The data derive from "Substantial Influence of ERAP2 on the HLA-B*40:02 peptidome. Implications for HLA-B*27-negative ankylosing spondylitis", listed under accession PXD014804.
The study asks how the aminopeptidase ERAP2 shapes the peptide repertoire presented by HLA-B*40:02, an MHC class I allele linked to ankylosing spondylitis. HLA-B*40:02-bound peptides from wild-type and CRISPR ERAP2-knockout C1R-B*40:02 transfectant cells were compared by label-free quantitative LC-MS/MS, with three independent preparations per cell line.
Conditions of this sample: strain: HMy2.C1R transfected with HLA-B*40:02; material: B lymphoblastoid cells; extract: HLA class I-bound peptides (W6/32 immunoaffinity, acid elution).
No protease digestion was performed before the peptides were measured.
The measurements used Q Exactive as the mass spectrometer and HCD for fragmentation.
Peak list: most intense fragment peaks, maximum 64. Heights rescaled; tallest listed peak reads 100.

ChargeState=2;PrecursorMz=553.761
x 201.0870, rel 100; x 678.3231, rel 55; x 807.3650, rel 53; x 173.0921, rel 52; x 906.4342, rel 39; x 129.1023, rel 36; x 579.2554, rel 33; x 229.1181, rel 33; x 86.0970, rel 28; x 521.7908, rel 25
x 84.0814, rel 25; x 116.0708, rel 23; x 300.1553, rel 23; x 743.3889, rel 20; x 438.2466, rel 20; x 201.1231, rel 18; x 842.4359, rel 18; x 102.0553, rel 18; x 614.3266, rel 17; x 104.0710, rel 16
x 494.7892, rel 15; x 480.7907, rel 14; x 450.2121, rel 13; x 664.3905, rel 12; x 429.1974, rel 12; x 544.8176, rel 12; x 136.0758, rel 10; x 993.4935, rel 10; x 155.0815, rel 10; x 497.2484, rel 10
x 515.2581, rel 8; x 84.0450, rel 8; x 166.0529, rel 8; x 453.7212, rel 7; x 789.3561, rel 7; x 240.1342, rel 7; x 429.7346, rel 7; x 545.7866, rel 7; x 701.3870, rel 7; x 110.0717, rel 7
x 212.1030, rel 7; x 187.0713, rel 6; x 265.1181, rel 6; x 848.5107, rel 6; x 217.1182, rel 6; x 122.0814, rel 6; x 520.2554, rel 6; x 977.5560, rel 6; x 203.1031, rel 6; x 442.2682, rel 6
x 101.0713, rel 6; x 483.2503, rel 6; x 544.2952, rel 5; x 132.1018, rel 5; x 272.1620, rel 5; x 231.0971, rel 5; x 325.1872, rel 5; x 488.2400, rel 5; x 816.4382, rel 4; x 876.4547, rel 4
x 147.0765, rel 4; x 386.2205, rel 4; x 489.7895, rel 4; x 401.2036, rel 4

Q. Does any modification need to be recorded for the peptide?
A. Yes, namely oxidation on M8.

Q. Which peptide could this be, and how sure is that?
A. AEVEVERM[Oxidation]GA 99%

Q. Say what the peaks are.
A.
147.0765 y2
450.2121 y4
579.2554 y5
678.3231 y6
807.3650 y7
906.4342 y8
453.7212 y8++
201.0870 b2
300.1553 b3
429.1974 b4
515.2581 y5-CH4SO
614.3266 y6-CH4SO
789.3561 y7-H2O
842.4359 y8-CH4SO
173.0921 a2
272.1620 a3
401.2036 a4
201.1231 internal EV-CO
229.1181 internal EV
84.0450 imm. E-H2O
102.0553 imm. E
Probably mixed in: KELRHPNIV (2+, m/z 553.33): y4 442.2682, b5 664.3905, y7 848.5107, y8 977.5560